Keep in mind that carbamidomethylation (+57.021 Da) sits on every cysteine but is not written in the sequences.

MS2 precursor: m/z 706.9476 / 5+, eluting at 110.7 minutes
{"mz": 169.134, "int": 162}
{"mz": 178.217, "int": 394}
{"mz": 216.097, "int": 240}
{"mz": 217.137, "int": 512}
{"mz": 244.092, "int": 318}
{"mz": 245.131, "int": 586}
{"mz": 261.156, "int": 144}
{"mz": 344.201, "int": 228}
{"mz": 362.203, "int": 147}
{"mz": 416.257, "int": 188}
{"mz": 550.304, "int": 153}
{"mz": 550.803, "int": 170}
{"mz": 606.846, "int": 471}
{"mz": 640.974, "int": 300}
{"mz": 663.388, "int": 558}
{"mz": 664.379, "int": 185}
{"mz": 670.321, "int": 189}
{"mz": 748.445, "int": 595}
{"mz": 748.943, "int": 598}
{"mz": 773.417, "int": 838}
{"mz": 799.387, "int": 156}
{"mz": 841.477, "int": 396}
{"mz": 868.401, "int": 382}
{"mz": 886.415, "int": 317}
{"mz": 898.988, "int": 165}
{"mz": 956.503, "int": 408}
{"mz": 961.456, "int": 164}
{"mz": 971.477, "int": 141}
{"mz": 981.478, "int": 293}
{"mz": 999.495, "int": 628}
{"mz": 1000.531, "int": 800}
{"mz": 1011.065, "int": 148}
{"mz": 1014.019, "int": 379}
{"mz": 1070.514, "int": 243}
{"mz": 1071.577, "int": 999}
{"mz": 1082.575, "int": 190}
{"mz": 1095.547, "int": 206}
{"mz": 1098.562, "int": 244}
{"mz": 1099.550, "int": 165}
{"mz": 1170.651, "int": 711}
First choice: FAHTNVESLVNEYDDN[Deamidated]GEGIILFRPSHLTNK
Estimated probability: 99%
Mods: deamidation on N16
Molecular formula: C156H236N42O52
Matched intensity: 52%
Backbone bonds with an ion: 16 of 30
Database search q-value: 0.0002
Source protein: Protein disulfide-isomerase A3 (PDIA3, P30101)
Protein positions: 184-214
Species: Homo sapiens
Observed mass: 3529.702 Da
Residues whose order the peaks leave open: F1-V6, N11-E12, G17-E18, G19-I20, F23-L28, N30-K31
Fragment assignments:
- 216.097: int. TN
- 244.092: int. NE
- 261.156: y2
- 362.203: y3
- 550.304: y9++
- 550.803: y9++ M+1
- 606.846: y10++
- 663.388: y11++
- 670.321: b6
- 748.445: y13++
- 748.943: y13++ M+1
- 799.387: b7
- 841.477: y15++
- 868.401: b8-H2O
- 886.415: b8
- 898.988: y16++
- 956.503: y17++
- 981.478: b9-H2O
- 999.495: b9
- 1014.019: y18++
- 1082.575: y9-NH3
- 1095.547: y19++
- 1098.562: b10

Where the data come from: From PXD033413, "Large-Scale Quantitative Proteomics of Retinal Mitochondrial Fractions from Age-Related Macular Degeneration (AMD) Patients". This one is from Homo sapiens. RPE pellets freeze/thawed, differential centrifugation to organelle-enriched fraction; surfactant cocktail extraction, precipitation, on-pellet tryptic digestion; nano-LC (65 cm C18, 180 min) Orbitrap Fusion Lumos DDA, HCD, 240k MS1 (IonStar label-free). The sample: material: retinal pigment epithelium, organelle-enriched fraction; clinical group: no AMD (Minnesota Grading System stage 1). Cleaved with trypsin. The peptides were measured on Orbitrap Fusion Lumos.